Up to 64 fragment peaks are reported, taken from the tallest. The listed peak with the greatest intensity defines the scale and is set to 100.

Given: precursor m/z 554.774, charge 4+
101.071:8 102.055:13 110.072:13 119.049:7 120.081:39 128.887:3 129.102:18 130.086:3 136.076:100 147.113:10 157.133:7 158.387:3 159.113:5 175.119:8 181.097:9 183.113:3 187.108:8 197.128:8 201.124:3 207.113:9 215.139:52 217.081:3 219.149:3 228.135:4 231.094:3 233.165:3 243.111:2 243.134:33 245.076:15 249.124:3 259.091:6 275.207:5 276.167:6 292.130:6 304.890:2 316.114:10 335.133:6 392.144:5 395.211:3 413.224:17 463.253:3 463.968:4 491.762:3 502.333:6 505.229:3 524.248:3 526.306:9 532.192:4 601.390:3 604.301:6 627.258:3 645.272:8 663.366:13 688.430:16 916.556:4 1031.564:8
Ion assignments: 101.071 -> immonium Q; 102.055 -> immonium E; 110.072 -> immonium H; 136.076 -> immonium Y; 175.119 -> y1+; 207.113 -> y3++; 217.081 -> b2+; 276.167 -> y2+; 316.114 -> internal-DEA; 335.133 -> internal-NGY; 395.211 -> y3-H2O+; 413.224 -> y3+; 463.253 -> y7++; 491.762 -> y8++; 526.306 -> y4+; 532.192 -> b5+; 604.301 -> y10-NH3++; 627.258 -> b6-H2O+; 645.272 -> b6+; 663.366 -> y5+
Proposed sequence: N[Deamidated]TDEALLAYQNGYVHLHTR (almost certain)
PTMs: deamidation on N1 | Elemental formula: C97H146N28O32 | Matched intensity: 44% | Cleavages seen: 10 of 18 | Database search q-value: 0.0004 | Taxon: Bacillus subtilis | Precursor neutral mass: 2215.067 Da | Residues the ladder does not order: N1-T2, D3-A5, L7-N11, Y13-V14

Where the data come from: The origin of the sample is Bacillus subtilis subsp. subtilis str. 168. Experimental condition: strain: 168. Peptides were generated by digestion with trypsin. The measurements were made on Q Exactive.